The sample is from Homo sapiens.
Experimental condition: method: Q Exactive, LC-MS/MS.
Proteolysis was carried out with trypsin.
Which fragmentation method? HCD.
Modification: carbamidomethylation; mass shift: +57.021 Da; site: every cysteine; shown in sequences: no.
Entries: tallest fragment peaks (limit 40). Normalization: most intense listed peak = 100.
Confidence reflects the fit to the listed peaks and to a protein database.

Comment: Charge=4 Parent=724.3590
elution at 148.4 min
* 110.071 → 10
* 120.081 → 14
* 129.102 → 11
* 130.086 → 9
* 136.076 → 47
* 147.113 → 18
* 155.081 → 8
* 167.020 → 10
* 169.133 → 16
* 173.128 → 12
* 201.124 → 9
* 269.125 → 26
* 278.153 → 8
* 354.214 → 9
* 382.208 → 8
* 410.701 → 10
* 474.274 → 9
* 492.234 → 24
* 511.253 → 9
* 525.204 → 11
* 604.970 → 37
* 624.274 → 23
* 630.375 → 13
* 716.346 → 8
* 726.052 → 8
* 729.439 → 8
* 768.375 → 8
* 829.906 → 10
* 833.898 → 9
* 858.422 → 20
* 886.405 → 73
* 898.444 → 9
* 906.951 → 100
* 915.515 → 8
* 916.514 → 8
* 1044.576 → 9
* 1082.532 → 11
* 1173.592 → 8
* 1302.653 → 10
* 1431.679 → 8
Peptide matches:
1. N(deam)NASHVVYPVPGNLEEEEWVRPVMK 60%
2. NN(deam)ASHVVYPVPGNLEEEEWVRPVMK 35%
Neutral mass: 2893.407 Da
Peak labels for the first candidate: 110.071: immonium H | 129.102: y1-H2O | 130.086: y1-NH3 | 136.076: immonium Y | 147.113: y1 | 155.081: internal-PG | 269.125: internal-PGN | 278.153: y2 | 382.208: internal-PGNL | 474.274: y4 | 492.234: b9++ | 511.253: internal-PGNLE | 525.204: b5 | 604.970: y15+++ | 624.274: b6 | 630.375: y5 | 716.346: y11++ | 729.439: y6 | 829.906: y13++ | 858.422: y14++ | 886.405: b8 | 898.444: y15-NH3++ | 906.951: y15++ | 915.515: y7 | 916.514: y7 M+1 | 1044.576: y8 | 1082.532: b10 | 1173.592: y9 | 1302.653: y10 | 1431.679: y11